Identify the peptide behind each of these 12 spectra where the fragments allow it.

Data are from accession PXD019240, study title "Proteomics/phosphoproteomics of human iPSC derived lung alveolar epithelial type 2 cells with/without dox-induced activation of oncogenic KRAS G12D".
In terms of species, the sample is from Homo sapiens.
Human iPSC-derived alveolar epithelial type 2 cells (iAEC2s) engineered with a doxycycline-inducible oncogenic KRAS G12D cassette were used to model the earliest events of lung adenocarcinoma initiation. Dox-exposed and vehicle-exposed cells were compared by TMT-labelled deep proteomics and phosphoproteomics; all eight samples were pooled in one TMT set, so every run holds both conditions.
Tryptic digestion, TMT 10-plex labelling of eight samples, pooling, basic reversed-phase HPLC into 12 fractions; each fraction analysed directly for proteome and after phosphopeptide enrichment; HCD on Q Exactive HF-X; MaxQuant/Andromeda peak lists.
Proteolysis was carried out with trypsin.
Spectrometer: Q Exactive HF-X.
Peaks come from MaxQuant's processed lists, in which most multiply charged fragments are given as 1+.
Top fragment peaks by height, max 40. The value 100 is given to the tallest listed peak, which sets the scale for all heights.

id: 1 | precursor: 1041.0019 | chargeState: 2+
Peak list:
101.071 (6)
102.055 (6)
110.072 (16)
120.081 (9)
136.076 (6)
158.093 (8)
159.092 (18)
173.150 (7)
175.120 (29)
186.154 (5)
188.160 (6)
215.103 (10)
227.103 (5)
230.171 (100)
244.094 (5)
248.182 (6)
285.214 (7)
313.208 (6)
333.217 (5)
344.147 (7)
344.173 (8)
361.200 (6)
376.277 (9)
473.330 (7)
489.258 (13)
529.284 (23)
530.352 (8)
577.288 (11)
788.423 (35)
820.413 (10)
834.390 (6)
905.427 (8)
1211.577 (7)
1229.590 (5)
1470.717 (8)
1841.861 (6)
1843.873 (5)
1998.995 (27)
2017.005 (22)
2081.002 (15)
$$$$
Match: unassigned

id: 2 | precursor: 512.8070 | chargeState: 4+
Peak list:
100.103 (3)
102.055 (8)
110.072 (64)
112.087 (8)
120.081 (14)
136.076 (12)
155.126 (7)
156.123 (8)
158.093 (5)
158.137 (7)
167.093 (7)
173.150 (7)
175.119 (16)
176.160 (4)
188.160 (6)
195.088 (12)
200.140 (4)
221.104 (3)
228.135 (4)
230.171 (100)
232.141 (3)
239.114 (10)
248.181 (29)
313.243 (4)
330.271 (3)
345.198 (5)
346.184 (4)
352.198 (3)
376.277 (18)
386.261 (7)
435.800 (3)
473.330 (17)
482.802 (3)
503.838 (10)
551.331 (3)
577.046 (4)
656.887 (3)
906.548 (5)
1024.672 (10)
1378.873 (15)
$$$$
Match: no peptide assigned

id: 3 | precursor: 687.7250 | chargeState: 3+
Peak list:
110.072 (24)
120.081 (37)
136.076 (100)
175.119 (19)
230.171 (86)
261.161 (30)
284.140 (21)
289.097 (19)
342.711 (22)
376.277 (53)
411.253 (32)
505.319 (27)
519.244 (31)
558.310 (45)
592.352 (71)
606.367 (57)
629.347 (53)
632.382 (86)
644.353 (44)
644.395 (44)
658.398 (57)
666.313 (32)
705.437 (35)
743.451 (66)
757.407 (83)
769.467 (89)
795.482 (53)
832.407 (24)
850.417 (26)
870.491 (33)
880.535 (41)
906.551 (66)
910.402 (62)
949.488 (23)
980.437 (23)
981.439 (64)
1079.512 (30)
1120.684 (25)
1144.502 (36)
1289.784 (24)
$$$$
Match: (+229.16)-QDFETVLLLEPGNK(+229.16) [55%]
Ions assigned: 376.277 = y1 | 644.395 = y4 | 850.417 = b5 | 949.488 = b6 | 832.407 = b5-H2O | 120.081 = F immonium | 230.171 = cleaved tag

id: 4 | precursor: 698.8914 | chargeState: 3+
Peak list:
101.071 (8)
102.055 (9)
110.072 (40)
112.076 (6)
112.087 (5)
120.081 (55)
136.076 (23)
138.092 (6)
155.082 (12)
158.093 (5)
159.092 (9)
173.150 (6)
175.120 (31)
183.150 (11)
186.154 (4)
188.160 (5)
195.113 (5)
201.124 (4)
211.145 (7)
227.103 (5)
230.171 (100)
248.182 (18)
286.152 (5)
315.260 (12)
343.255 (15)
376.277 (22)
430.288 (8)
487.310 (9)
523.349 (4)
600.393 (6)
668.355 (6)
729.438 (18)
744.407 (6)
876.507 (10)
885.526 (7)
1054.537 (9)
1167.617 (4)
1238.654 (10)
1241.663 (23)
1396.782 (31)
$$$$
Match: no confident match

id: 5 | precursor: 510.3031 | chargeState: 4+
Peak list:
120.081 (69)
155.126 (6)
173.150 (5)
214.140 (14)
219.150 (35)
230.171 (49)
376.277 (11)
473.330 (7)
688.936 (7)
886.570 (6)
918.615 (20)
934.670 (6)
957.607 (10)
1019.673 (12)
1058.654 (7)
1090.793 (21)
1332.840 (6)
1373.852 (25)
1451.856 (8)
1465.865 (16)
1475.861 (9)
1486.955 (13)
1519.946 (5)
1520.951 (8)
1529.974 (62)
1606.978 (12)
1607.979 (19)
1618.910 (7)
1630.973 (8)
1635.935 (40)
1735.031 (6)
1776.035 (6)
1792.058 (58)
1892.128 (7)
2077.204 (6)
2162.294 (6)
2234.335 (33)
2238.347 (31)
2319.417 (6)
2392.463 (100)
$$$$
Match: unassigned

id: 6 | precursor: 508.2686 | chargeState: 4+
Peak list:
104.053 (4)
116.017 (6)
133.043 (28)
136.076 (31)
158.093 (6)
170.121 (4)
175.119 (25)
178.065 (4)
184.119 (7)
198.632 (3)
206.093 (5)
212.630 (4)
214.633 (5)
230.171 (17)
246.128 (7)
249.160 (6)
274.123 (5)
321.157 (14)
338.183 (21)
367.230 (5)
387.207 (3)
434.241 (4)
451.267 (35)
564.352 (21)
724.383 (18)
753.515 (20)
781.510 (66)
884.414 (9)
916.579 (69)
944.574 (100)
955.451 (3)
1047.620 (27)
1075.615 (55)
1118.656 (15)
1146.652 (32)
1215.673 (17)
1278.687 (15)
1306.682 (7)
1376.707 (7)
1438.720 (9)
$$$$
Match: (+229.16)-HGK(+229.16)YMAC(+57.02)C(+57.02)LLYR [99%]
Formula: C84[13C]8H146N22[15N]2O21S3
Cleavages seen: 11 of 11
Ions assigned: 175.119 = y1 | 338.183 = y2 | 451.267 = y3 | 564.352 = y4 | 724.383 = y5 | 884.414 = y6 | 955.451 = y7 | 367.230 = b1 | 184.119 = b1^2 | 212.630 = b2^2 | 781.510 = b3 | 944.574 = b4 | 1075.615 = b5 | 1146.652 = b6 | 1306.682 = b7 | 158.093 = y1-NH3 | 321.157 = y2-NH3 | 434.241 = y3-NH3 | 753.515 = a3 | 916.579 = a4 | 1047.620 = a5 | 1118.656 = a6 | 1278.687 = a7 | 246.128 = internal C(+57.02)L-CO | 274.123 = internal C(+57.02)L | 387.207 = internal C(+57.02)LL | 104.053 = M immonium | 133.043 = C(cam) immonium | 136.076 = Y immonium | 230.171 = cleaved tag

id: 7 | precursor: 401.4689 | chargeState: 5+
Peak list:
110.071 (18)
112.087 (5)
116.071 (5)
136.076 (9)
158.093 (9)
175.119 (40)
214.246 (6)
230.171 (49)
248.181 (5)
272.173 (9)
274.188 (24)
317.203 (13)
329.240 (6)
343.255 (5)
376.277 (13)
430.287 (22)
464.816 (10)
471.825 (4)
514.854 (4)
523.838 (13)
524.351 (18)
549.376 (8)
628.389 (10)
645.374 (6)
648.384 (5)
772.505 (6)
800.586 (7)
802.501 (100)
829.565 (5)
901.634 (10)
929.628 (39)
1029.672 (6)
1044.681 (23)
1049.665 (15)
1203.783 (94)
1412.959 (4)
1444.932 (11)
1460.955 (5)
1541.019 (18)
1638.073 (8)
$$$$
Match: (+229.16)-SLIGK(+229.16)K(+229.16)GQQK(+229.16) [90%]
Formula: C79[13C]16H167N19[15N]4O22
Cleavages seen: 5 of 9
Ions assigned: 376.277 = y1 | 523.838 = y5^2 | 1460.955 = y7 | 317.203 = b1 | 430.287 = b2 | 230.171 = cleaved tag

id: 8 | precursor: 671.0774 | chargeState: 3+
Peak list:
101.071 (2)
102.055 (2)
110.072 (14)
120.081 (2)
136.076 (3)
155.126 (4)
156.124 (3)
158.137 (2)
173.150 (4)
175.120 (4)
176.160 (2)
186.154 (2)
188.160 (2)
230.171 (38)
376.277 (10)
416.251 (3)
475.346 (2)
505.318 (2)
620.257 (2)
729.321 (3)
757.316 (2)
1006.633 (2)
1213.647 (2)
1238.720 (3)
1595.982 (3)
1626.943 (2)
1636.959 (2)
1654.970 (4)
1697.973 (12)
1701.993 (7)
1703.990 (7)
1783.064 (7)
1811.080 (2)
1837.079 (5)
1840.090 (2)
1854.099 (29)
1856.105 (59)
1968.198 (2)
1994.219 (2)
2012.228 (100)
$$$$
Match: (+229.16)-WK(+229.16)TMSGK(+229.16)EK(+229.16) [90%]
Formula: C80[13C]16H159N17[15N]4O22S
Cleavages seen: 5 of 8
Ions assigned: 376.277 = y1 | 505.318 = y2 | 1006.633 = y5 | 1238.720 = y7 | 1595.982 = y8 | 416.251 = b1 | 102.055 = E immonium | 230.171 = cleaved tag

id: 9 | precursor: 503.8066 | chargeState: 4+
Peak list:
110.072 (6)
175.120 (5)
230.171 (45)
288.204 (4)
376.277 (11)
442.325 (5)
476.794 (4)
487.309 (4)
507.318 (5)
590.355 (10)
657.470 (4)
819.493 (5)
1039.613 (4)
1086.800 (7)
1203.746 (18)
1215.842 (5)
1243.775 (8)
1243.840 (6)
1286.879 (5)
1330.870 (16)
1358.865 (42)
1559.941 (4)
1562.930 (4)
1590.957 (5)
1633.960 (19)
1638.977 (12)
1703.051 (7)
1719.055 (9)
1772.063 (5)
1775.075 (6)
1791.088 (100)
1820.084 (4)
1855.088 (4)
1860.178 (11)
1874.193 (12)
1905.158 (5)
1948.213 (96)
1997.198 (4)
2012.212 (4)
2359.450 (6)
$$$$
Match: (+229.16)-AK(+229.16)K(+229.16)VEDM(+15.99)MK(+229.16) [85%]
Formula: C77[13C]16H162N16[15N]4O23S2
Cleavages seen: 4 of 8
Ions assigned: 376.277 = y1 | 507.318 = y2 | 1243.840 = b5 | 1358.865 = b6 | 590.355 = y3-CH4SO | 1215.842 = a5 | 1330.870 = a6 | 2012.212 = p | 230.171 = cleaved tag

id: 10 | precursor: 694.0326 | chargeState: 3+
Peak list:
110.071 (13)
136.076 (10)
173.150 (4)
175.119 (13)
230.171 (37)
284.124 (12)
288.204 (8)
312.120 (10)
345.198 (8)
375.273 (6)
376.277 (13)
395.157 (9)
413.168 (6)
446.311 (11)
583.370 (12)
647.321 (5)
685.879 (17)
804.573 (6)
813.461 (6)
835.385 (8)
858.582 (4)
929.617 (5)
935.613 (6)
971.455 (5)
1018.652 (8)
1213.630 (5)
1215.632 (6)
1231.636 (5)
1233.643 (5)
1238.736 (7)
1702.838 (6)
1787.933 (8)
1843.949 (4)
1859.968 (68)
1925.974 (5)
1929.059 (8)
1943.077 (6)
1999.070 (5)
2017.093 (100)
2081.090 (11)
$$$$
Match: (+229.16)-DNSTMGYM(+15.99)MAK(+229.16)K(+229.16) [85%]
Formula: C80[13C]12H153N18[15N]3O26S3
Cleavages seen: 6 of 11
Ions assigned: 376.277 = y1 | 804.573 = y3 | 935.613 = y4 | 345.198 = b1 | 647.321 = b4 | 835.385 = b6 | 1018.652 = y5-CH4SO | 1238.736 = y7-CH4SO | 136.076 = Y immonium | 230.171 = cleaved tag

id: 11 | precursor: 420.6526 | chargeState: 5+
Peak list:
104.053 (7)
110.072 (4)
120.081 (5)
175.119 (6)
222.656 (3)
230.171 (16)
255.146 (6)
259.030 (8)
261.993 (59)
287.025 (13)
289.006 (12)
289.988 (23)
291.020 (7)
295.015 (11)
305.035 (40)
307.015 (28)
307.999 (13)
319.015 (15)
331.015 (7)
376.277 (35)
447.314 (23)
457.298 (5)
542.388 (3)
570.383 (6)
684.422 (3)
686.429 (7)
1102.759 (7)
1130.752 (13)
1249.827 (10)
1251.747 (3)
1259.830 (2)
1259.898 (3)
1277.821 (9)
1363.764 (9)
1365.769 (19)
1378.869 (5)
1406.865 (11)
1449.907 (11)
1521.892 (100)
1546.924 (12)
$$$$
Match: (+229.16)-EK(+229.16)GK(+229.16)FEDMAK(+229.16) [99%]
Formula: C83[13C]16H163N17[15N]4O25S
Cleavages seen: 6 of 9
Ions assigned: 376.277 = y1 | 447.314 = y2 | 1130.752 = b4 | 1277.821 = b5 | 1406.865 = b6 | 1521.892 = b7 | 1365.769 = y8-H2O | 1102.759 = a4 | 1249.827 = a5 | 1378.869 = a6 | 104.053 = M immonium | 120.081 = F immonium | 230.171 = cleaved tag

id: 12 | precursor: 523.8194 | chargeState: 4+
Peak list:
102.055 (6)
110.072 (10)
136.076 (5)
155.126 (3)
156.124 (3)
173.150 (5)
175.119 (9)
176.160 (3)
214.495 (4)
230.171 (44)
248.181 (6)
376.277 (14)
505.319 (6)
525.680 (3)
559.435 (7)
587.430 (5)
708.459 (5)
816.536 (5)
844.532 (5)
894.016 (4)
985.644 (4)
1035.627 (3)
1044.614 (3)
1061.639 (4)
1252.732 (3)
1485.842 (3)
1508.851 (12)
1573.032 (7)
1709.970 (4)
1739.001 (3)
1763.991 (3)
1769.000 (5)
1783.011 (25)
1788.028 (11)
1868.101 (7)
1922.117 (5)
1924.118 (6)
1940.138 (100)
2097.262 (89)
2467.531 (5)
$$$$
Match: (+229.16)-K(+229.16)QEAEWK(+229.16)EK(+229.16) [90%]
Formula: C84[13C]16H162N18[15N]4O25
Cleavages seen: 5 of 8
Ions assigned: 376.277 = y1 | 505.319 = y2 | 587.430 = b1 | 844.532 = b3 | 1044.614 = b5 | 559.435 = a1 | 816.536 = a3 | 102.055 = E immonium | 230.171 = cleaved tag